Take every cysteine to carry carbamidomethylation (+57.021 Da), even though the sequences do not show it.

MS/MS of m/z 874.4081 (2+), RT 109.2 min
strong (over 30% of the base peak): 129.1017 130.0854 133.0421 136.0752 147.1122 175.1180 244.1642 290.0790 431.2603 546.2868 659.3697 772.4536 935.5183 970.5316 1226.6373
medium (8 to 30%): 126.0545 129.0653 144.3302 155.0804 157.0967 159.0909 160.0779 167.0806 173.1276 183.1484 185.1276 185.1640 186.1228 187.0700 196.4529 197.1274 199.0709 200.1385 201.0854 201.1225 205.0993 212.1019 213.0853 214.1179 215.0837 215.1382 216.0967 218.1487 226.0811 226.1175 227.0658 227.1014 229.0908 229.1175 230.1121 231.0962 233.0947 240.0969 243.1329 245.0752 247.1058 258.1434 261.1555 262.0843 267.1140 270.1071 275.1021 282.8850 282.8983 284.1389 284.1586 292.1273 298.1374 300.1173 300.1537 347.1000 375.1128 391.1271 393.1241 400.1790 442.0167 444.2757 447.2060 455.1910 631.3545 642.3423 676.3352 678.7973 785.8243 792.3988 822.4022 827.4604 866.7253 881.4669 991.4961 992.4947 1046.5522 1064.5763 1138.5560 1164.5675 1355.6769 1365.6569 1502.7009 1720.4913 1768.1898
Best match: MTCEYQYLLDNGIK, secure
Molecular formula: C76H118N18O25S2
Calculated mass: 1746.7957 Da
Intensity explained: 36%
Bond coverage: 9 of 13
Taxon: Sparus aurata
Neutral mass: 1746.802 Da
Order not fixed by the main ion series: M1-T2, Y5-Q6, N11-I13
Fragment annotation: {"129.1017": "y1-H2O+", "130.0854": "y1-NH3+", "133.0421": "immonium C(cam)", "136.0752": "immonium Y", "147.1122": "y1+", "205.0993": "a2+", "215.0837": "b2-H2O+", "233.0947": "b2+", "375.1128": "b3-H2O+", "391.1271": "internal-TCE", "393.1241": "b3+", "400.1790": "internal-LDNG", "431.2603": "y4+", "455.1910": "internal-YQY", "546.2868": "y5+", "642.3423": "y6-NH3+", "659.3697": "y6+", "772.4536": "y7+", "935.5183": "y8+", "1046.5522": "y9-NH3+", "1226.6373": "y10+", "1355.6769": "y11+"}

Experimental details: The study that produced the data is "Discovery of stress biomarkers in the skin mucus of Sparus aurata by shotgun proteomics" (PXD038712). This sample is of Sparus aurata origin. Sample details: material: skin mucus; treatment: hypoxia. Protease for the digest: trypsin. Measured on Q Exactive.